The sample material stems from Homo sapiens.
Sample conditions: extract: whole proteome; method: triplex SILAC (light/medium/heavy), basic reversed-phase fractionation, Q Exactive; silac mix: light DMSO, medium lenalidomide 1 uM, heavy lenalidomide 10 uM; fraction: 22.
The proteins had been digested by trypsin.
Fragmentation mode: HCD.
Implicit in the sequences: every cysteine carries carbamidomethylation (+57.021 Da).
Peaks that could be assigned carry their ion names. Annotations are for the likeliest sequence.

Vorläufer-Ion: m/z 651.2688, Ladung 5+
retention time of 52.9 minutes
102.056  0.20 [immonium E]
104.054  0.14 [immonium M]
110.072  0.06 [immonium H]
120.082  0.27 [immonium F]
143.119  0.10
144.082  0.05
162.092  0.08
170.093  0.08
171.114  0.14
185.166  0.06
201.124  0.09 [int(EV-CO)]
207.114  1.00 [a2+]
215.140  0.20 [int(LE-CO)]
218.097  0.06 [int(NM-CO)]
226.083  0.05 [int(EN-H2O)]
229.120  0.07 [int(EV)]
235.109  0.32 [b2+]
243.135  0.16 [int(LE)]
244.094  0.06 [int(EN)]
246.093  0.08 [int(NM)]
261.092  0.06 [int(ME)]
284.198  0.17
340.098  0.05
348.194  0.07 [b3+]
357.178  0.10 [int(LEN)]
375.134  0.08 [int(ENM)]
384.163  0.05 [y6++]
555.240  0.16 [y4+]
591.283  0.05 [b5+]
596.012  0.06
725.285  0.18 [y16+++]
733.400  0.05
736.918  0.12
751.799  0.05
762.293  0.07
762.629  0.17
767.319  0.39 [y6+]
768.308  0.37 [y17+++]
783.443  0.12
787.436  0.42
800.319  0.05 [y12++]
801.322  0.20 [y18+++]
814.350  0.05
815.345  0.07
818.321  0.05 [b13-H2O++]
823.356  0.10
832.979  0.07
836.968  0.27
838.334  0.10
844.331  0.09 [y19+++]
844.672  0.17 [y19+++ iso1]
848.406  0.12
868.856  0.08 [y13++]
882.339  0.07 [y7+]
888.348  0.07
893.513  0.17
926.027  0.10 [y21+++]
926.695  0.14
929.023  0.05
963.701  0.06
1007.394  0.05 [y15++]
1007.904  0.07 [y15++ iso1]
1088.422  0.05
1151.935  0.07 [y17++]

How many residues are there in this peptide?
The peptide is 25 residues long.

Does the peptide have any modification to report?
No, there is none to report.

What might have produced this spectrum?
  SFLENMEVECNYHCYHEKDPDGCYR, probability 99%

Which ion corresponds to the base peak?
At m/z 207.114 the ion is a2+, which denotes the first 2 residues (SF), charge 1+, minus CO.

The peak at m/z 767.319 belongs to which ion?
Identity of m/z 767.319: y6+ - the last 6 residues (PDGCYR), charge 1+.